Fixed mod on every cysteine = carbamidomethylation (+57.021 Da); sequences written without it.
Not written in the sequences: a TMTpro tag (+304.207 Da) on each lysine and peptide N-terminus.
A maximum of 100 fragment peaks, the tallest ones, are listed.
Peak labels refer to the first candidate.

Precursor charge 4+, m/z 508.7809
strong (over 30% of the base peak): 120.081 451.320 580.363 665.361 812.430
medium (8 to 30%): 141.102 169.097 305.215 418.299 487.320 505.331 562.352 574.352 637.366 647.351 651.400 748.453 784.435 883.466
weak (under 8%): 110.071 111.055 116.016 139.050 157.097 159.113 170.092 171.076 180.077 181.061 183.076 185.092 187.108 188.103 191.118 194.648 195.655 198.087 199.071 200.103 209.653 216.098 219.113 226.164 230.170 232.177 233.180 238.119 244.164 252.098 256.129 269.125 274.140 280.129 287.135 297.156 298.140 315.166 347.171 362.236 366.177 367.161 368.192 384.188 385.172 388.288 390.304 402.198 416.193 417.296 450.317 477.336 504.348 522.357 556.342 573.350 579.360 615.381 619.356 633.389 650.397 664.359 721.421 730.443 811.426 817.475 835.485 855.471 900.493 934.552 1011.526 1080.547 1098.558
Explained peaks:
451.32 → y1 +K
226.16 → y1++
580.36 → y2 +E
651.40 → y3 +A
748.45 → y4 +P
835.49 → y5 +S
934.55 → y6 +V
418.30 → b1 +L
505.33 → b2 +S
665.36 → b3 +C
812.43 → b4 +F
883.47 → b5 +A
1011.53 → b6 +Q
1098.56 → b7 +S
562.35 → y2-H2O
633.39 → y3-H2O
730.44 → y4-H2O
817.48 → y5-H2O
487.32 → b2-H2O
647.35 → b3-H2O
1080.55 → b7-H2O
390.30 → a1
477.34 → a2
637.37 → a3
784.44 → a4
855.47 → a5
141.10 → PA-CO internal
157.10 → SP-CO internal
159.11 → SV-CO internal
169.10 → PA internal
185.09 → SP internal
187.11 → SV internal
188.10 → QS-CO internal
191.12 → FA-CO internal
198.09 → QS-H2O internal
200.10 → AQ internal
216.10 → QS internal
219.11 → FA internal
238.12 → SPA-H2O internal
256.13 → SPA internal
269.13 → AQS-H2O internal
274.14 → SVS internal
280.13 → PAE-H2O internal
287.14 → AQS internal
297.16 → QSV-H2O internal
298.14 → PAE internal
315.17 → QSV internal
347.17 → FAQ internal
385.17 → SPAE internal
402.20 → QSVS internal
120.08 → immonium F
305.22 → cleaved tag
Top candidate: LSCFAQSVSPAEK
Certainty: almost certain
Runners-up: none
Formula: C77[13C]14H148N18[15N]4O27S
Monoisotopic mass: 2031.0956 Da
Precursor mass error: -0.5 ppm
Matched intensity: 83%
Bonds covered: 12 of 12
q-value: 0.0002
From protein: Fascin (Fscn1, P85845)
Measured neutral mass: 2031.094 Da

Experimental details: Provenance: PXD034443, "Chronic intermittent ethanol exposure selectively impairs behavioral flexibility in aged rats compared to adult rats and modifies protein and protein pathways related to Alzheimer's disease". The sample material stems from Rattus norvegicus. Experimental condition: material: hippocampus; time: young adult (8 weeks old at start); tmt mix: ethanol gavage and water gavage rats; fraction: 11. enzyme=trypsin. MS used: Q Exactive HF.